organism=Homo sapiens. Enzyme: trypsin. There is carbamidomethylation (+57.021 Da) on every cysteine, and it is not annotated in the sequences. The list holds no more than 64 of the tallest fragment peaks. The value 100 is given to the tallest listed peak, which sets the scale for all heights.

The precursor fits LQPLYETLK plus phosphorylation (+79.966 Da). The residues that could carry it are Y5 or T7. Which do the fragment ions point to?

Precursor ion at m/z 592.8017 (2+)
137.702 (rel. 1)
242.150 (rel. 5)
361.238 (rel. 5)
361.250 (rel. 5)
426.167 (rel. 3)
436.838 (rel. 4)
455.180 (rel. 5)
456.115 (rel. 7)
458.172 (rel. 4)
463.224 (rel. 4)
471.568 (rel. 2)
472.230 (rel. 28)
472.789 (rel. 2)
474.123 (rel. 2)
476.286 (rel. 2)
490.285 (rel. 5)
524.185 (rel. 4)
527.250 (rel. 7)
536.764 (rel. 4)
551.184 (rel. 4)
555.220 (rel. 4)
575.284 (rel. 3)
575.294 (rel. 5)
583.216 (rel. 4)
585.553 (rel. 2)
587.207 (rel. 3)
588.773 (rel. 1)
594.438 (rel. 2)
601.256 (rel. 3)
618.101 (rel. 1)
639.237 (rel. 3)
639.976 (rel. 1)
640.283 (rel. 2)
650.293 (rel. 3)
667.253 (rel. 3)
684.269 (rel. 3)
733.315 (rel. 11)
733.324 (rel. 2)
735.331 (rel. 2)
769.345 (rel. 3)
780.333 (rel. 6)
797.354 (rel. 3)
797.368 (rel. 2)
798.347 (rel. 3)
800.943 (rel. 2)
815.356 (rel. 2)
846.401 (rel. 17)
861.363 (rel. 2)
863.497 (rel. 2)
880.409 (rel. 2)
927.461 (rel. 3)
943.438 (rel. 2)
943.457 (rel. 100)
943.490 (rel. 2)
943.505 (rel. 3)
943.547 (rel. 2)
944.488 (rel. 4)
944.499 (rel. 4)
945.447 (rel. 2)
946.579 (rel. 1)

Position of the modification: Y5. Written out: LQPLY(ph)ETLK. A modification at Y5 accounts for y3 at 361.250 and y4 at 490.285, whereas one at T7 does not.

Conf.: 99%
Peaks accounted for: {"b2": 242.150, "y3": 361.250, "y7-H2O^2+": 463.224, "y7^2+": 472.230, "y4": 490.285, "y8-H2O^2+": 527.250, "int. PLY(ph)E": 583.216, "int. LY(ph)ET": 587.207, "y5": 733.315, "y6": 846.401, "y7": 943.457}